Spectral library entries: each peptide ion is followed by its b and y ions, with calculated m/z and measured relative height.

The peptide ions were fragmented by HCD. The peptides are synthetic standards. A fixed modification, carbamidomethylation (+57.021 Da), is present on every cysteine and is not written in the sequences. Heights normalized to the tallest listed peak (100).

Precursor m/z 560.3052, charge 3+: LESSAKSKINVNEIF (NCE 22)
(700.873 100) b13 2+; (166.086 95) y1; (757.415 86) b14 2+; (243.134 13) b2; (636.351 9) b12 2+; (718.891 7) y13 2+; (279.170 4) y2; (1271.695 3) b12; (330.166 2) b3; (488.235 2) b5;
(579.330 2) b11 2+; (616.330 1) b6; (783.412 1) y14 2+; (944.541 1) b9

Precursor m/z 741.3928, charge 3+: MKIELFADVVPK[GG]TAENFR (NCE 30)
(538.778 100) y8 2+; (1076.548 48) y8; (737.358 15) y6; (948.486 14) b8; (1047.554 14) b9; (1146.623 7) b10; (588.312 6) y9 2+; (636.310 5) y5; (260.143 4) b2; (979.496 4) y7;
(1175.617 4) y9; (373.227 3) b3; (474.747 3) b8 2+; (615.353 3) b5; (762.422 3) b6; (833.459 3) b7; (175.119 2) y1; (436.230 2) y3; (490.251 2) y7 2+; (502.269 2) b4;
(565.273 2) y4; (925.476 1) y15 2+

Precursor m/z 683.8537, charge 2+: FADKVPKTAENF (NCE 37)
(806.404 100) y7; (561.303 86) b5; (219.113 47) b2; (334.140 38) b3; (462.235 34) b4; (166.086 33) y1; (280.129 22) y2; (905.473 16) y8; (709.352 13) y6; (544.293 8) b10 2+;
(581.257 6) y5; (887.499 6) b8; (1033.568 5) y9; (1148.595 5) y10; (610.320 4) y11 2+; (479.771 3) b9 2+

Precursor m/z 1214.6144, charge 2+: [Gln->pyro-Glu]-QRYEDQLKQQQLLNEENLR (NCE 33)
(675.273 100) b5; (175.119 24) y1; (402.246 18) y3; (1753.956 18) y14; (531.289 16) y4; (560.246 13) b4; (268.140 12) b2; (774.374 9) y6; (1044.511 8) b8; (1384.718 8) y11;
(887.458 7) y7; (1256.659 7) y10; (803.332 6) b6; (916.416 6) b7; (1000.542 6) y8; (1128.601 6) y9; (660.331 5) y5; (1512.813 5) y12; (288.203 4) y2; (1172.569 3) b9;
(1300.628 3) b10; (431.204 2) b3; (1428.687 2) b11; (1625.897 2) y13; (1654.855 2) b13; (1897.940 2) b15; (756.910 1) y12 2+; (877.481 1) y14 2+; (1013.995 1) b16 2+; (1071.016 1) b17 2+;
(1541.771 1) b12; (1768.898 1) b14

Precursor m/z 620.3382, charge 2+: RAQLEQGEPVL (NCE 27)
(912.453 100) b8; (328.223 40) y3; (505.257 13) b9 2+; (726.389 13) b6; (456.730 10) b8 2+; (598.331 9) b5; (783.411 6) b7; (884.472 6) y8; (1108.575 6) b10; (469.288 4) b4;
(554.791 4) b10 2+; (132.102 3) y1; (392.209 3) b7 2+; (356.204 2) b3; (231.170 1) y2

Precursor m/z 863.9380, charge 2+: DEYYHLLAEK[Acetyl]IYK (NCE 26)
(310.176 100) y2; (906.529 91) y7; (1019.614 80) y8; (821.346 74) b6; (1156.672 73) y9; (578.840 68) y9 2+; (708.262 62) b5; (1304.616 57) b10; (1417.700 57) b11; (741.903 53) y11 2+;
(793.445 53) y6; (934.430 48) b7; (408.140 44) b3; (245.077 43) b2; (660.372 39) y10 2+; (806.424 34) y12 2+; (147.113 28) y1; (1005.468 28) b8; (722.408 27) y5; (423.260 25) y3;
(652.812 25) b10 2+; (1134.510 23) b9; (1319.736 21) y10; (593.366 20) y4; (1580.763 14) b12

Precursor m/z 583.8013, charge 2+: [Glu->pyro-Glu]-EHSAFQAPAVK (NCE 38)
(249.098 100) b2; (414.271 85) y4; (336.130 67) b3; (407.167 48) b4; (147.113 34) y1; (246.181 32) y2; (485.308 20) y5; (682.294 19) b6; (554.236 18) b5; (753.331 16) b7;
(317.218 10) y3; (760.435 8) y7; (918.504 7) y9; (613.367 5) y6; (831.472 5) y8; (341.651 4) b6 2+; (377.169 4) b7 2+; (921.421 1) b9

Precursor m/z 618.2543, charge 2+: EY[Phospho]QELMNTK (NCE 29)
(493.244 100) y4; (362.203 70) y3; (606.328 60) y5; (735.371 51) y6; (863.429 35) y7; (248.160 33) y2; (147.113 27) y1; (373.080 23) b2; (630.181 8) b4

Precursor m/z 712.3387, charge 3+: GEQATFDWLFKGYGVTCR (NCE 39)
(812.372 100) y7; (1087.535 62) y9; (940.467 48) y8; (175.119 29) y1; (592.287 29) y5; (187.071 27) b2; (755.350 25) y6; (315.130 23) b3; (1200.619 22) y10; (436.197 14) y3;
(470.737 11) y8 2+; (1386.699 9) y11; (693.853 8) y11 2+; (335.150 5) y2; (535.266 5) y4; (751.366 5) y12 2+; (1501.726 5) y12